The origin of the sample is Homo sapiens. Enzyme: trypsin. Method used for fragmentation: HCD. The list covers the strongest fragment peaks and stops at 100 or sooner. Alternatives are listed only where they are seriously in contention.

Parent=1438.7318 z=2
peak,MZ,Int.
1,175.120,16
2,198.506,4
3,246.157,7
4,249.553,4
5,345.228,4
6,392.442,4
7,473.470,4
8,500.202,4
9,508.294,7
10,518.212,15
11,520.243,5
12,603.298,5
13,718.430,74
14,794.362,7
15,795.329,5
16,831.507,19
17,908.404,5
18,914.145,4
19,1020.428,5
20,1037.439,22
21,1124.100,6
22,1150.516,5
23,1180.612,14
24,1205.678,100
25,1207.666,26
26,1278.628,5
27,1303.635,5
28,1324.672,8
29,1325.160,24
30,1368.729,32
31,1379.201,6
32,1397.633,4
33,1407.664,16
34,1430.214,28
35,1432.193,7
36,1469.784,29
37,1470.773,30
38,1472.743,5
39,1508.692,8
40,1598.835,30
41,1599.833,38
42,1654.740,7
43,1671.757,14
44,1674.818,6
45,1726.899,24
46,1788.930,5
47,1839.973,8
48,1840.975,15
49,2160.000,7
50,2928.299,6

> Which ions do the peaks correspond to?
175.120 y(1)
246.157 y(2)
345.228 y(3)
500.202 b(5)-H2O
508.294 y(4)
518.212 b(5)
520.243 internal-IYNE
718.430 y(6)
794.362 b(7)
831.507 y(7)
908.404 b(8)
1020.428 b(9)-NH3
1037.439 b(9)
1150.516 b(10)
1205.678 y(10)
1278.628 b(11)
1324.672 y(22)^2
1368.729 y(11)
1407.664 b(12)
1430.214 parent-NH3^2
1469.784 y(12)
1508.692 b(13)
1598.835 y(13)
1599.833 y(13) isotope
1654.740 b(14)-NH3
1671.757 b(14)
1726.899 y(14)
1839.973 y(15)
1840.975 y(15) isotope

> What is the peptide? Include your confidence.
1. LDSSDIYNELKETYPNYLPLYVAR, probability 99%

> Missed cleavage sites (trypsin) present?
It contains 1, located after K11.

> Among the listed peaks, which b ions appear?
b5, b7, b8, b9, b10, b11, b12, b13 and b14.

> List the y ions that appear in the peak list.
y1, y2, y3, y4, y6, y7, y10, y11, y12, y13, y14, y15 and y22.